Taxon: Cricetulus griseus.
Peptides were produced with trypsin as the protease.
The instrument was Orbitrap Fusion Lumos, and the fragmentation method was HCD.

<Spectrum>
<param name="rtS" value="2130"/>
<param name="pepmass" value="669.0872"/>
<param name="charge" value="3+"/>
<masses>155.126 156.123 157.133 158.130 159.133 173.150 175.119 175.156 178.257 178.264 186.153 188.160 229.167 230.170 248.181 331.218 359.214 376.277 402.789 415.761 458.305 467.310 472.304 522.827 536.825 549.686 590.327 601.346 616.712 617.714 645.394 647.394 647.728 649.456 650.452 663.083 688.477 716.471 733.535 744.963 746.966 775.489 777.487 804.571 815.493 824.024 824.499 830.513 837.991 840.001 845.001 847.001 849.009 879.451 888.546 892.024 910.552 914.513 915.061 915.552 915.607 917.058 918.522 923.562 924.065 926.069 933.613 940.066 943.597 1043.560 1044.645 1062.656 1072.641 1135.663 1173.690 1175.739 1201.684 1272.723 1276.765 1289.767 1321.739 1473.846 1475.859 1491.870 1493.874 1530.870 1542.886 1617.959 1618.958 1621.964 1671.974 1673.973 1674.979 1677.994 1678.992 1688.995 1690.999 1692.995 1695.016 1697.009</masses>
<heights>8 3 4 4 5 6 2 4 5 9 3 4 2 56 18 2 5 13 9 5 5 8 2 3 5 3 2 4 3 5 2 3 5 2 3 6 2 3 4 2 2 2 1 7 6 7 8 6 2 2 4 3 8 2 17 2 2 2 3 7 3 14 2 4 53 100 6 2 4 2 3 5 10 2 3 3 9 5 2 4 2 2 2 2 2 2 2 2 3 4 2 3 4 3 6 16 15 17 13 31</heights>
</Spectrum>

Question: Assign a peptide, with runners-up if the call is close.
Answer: [TMT6plex]-EK[TMT6plex]NLEEAK[TMT6plex]K[TMT6plex]
Probability correct: 99%

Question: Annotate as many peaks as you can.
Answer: 230.17: whole tag, 331.22: a1, 359.21: b1, 376.28: y1, 402.79: y3++, 415.76: b3++, 458.31: y4-H2O++, 467.31: y4++, 472.30: b4++, 522.83: y5-H2O++, 536.83: b5++, 549.69: y8+++, 601.35: b6++, 645.39: y7++, 663.08: prec-H2O+++, 688.48: a2, 716.47: b2, 733.54: y2, 804.57: y3, 815.49: b8++, 824.02: y8++, 830.51: b3, 915.61: y4-H2O, 933.61: y4, 943.60: b4, 1044.65: y5-H2O, 1062.66: y5, 1072.64: b5, 1173.69: a6, 1175.74: y6, 1201.68: b6, 1272.72: b7